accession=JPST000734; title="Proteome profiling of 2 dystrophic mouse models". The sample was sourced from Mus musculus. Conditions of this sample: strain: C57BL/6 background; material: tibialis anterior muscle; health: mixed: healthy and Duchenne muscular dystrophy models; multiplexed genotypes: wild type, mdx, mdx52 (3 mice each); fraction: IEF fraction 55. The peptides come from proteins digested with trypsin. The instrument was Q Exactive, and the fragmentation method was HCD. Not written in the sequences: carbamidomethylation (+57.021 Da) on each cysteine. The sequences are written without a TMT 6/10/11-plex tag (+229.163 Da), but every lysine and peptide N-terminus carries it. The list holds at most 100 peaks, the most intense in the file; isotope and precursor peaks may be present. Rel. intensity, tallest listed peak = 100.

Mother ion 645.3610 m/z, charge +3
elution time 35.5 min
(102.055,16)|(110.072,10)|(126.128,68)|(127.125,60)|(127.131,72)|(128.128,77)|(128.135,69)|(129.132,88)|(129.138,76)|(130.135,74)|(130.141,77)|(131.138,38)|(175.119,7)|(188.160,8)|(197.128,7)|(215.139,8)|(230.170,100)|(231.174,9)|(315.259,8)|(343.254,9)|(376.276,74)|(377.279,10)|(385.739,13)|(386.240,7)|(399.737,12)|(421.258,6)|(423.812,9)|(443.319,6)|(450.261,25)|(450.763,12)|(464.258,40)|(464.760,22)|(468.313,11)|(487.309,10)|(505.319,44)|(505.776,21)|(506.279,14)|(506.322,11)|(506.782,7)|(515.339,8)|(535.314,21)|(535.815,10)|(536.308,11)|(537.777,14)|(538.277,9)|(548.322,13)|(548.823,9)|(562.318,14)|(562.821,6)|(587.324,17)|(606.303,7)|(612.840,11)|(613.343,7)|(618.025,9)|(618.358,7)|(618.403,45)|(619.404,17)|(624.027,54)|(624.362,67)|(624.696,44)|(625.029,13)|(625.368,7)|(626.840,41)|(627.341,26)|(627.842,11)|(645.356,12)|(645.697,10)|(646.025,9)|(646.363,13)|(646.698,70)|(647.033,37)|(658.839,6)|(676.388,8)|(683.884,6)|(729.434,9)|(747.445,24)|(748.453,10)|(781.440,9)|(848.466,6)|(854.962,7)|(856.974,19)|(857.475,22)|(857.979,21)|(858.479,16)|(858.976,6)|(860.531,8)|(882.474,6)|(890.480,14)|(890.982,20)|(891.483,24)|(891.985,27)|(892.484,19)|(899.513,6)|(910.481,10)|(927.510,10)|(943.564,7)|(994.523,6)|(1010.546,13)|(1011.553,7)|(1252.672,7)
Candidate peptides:
1. VRPSEEM[+15.9949]IELEK - 99%
Modifications: oxidation on M7 | Calculated mass: 1933.0596 Da | Error: +0.8 ppm | Backbone bonds with an ion: 7 of 11 | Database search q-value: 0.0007 | Protein's organism: Mus musculus | Observed mass: 1933.061 Da | Order taken from the database: V1-E5
What each peak is: 376.276 (y1); 505.319 (y2); 618.403 (y3); 747.445 (y4); 860.531 (y5); 399.737 (b5²⁺); 927.510 (b6); 464.258 (b6²⁺); 537.777 (b7²⁺); 658.839 (b9²⁺); 487.309 (y2-H2O); 729.434 (y4-H2O); 943.564 (y6-CH4SO); 468.313 (b2-NH3); 781.440 (b5-NH3); 910.481 (b6-NH3); 1010.546 (b7-CH4SO); 1252.672 (b9-CH4SO); 899.513 (a6); 624.027 (precursor-CH4SO³⁺); 645.356 (precursor³⁺); 102.055 (imm(E)); 230.170 (whole tag); 126.128 (reporter); 127.125 (reporter); 127.131 (reporter); 128.128 (reporter); 128.135 (reporter); 129.132 (reporter); 129.138 (reporter); 130.135 (reporter); 130.141 (reporter); 131.138 (reporter); 231.174 (whole tag M+1); 377.279 (y1 M+1); 464.760 (b6²⁺ M+1); 506.322 (y2 M+1); 538.277 (b7²⁺ M+1); 619.404 (y3 M+1); 624.362 (precursor-CH4SO³⁺ M+1); 624.696 (precursor-CH4SO³⁺ M+2); 625.029 (precursor-CH4SO³⁺ M+3); 748.453 (y4 M+1); 1011.553 (b7-CH4SO M+1)